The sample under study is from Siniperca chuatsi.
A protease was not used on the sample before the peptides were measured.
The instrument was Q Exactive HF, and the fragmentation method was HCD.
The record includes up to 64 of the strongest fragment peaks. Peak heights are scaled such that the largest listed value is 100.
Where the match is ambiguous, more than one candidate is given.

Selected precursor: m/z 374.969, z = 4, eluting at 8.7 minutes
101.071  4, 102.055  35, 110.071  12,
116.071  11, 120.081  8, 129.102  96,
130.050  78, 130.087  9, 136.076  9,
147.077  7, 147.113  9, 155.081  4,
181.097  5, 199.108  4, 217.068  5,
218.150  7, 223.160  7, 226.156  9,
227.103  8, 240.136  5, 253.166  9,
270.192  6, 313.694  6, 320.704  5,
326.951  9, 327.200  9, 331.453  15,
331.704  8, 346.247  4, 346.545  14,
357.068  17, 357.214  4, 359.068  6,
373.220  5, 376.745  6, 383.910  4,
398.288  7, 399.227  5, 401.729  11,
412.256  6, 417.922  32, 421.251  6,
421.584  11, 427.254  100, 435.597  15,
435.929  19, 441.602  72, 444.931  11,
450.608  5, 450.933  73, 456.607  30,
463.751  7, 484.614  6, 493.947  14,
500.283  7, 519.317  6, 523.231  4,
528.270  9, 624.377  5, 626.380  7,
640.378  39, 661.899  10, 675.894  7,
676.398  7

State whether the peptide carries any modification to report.
No modification to report.

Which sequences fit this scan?
LRKPEKERIEAQ
Confidence: 99%

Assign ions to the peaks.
[(147.08, "y1+"), (270.19, "b2+"), (398.29, "b3+"), (624.38, "b5+"), (376.75, "b6++"), (519.32, "b8++"), (346.55, "b8+++"), (640.38, "b10++"), (427.25, "b10+++"), (675.89, "b11++"), (450.93, "b11+++"), (130.05, "y1-NH3+"), (253.17, "b2-NH3+"), (101.07, "Q immonium"), (102.06, "E immonium"), (676.40, "b11++ isotope")]

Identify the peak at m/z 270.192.
m/z 270.192 represents b2+, namely the first 2 residues (LR), charge 1+.